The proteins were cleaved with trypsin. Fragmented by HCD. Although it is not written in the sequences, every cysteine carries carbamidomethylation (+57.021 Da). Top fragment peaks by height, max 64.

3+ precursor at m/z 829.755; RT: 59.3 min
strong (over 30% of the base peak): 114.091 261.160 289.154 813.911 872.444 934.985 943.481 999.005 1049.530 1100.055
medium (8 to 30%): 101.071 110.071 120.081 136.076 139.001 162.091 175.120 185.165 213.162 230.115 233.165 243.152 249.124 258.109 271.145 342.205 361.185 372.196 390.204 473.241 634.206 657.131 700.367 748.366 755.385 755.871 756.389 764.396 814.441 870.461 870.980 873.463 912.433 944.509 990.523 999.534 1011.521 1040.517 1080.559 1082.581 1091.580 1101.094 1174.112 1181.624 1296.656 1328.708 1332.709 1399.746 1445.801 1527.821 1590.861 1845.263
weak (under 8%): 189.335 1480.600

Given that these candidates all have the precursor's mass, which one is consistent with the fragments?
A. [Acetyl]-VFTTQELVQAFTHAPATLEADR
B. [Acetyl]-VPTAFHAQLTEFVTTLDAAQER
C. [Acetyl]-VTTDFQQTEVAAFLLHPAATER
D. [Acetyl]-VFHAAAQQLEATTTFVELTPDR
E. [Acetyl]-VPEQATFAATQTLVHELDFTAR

Which one? A, [Acetyl]-VFTTQELVQAFTHAPATLEADR. Ion matches (b and y): 16 for A, 1 for B, 1 for C, 5 for D and 1 for E.

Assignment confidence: 99%
Fragment assignments:
m/z 101.071: immonium Q
m/z 110.071: immonium H
m/z 114.091: a1
m/z 120.081: immonium F
m/z 175.120: y1
m/z 185.165: internal-LV-CO
m/z 213.162: internal-LV
m/z 230.115: internal-TQ
m/z 249.124: internal-FT
m/z 258.109: internal-QE
m/z 261.160: a2
m/z 271.145: b2-H2O
m/z 289.154: b2
m/z 342.205: internal-ELV
m/z 361.185: y3
m/z 372.196: b3-H2O
m/z 390.204: b3
m/z 473.241: b4-H2O
m/z 748.366: b6
m/z 755.385: y14-H2O++
m/z 755.871: y14-NH3++
m/z 764.396: y14++
m/z 813.911: y15++
m/z 870.461: y16++
m/z 872.444: y8
m/z 934.985: y17++
m/z 943.481: y9
m/z 990.523: b18-H2O++
m/z 999.005: y18++
m/z 999.534: b18++
m/z 1040.517: y19-H2O++
m/z 1049.530: y19++
m/z 1080.559: y10
m/z 1100.055: y20++